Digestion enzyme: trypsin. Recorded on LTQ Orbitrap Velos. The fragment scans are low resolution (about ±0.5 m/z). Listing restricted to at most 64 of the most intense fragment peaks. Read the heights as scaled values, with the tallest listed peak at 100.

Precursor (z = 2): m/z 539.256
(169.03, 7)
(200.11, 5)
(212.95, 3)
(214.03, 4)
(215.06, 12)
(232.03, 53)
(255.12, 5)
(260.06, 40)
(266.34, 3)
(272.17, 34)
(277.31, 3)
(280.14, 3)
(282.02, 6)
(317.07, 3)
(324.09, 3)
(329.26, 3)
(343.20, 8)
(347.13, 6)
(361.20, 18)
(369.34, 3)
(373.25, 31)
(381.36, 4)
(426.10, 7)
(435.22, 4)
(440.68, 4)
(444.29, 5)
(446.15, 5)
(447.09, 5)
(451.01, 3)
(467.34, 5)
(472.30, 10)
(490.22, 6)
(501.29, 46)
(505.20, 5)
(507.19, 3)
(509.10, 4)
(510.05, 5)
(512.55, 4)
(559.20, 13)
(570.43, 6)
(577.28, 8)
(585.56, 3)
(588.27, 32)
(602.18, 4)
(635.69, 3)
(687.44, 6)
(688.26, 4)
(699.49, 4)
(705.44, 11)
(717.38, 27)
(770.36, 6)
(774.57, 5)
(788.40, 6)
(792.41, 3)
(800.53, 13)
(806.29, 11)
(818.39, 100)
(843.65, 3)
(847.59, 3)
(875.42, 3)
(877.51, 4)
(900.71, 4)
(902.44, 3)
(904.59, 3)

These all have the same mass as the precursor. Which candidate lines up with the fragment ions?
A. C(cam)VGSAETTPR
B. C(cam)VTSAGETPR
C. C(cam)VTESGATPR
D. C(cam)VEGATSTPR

C fits best.

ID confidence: 99%
Marked peaks: 232.03 -> a2 | 255.12 -> y2-NH3 | 260.06 -> b2 | 272.17 -> y2 | 343.20 -> b3-H2O | 361.20 -> b3 | 373.25 -> y3 | 444.29 -> y4 | 472.30 -> b4-H2O | 490.22 -> b4 | 501.29 -> y5 | 559.20 -> b5-H2O | 577.28 -> b5 | 588.27 -> y6 | 705.44 -> b7 | 717.38 -> y7 | 788.40 -> b8-H2O | 806.29 -> b8 | 818.39 -> y8 | 875.42 -> a9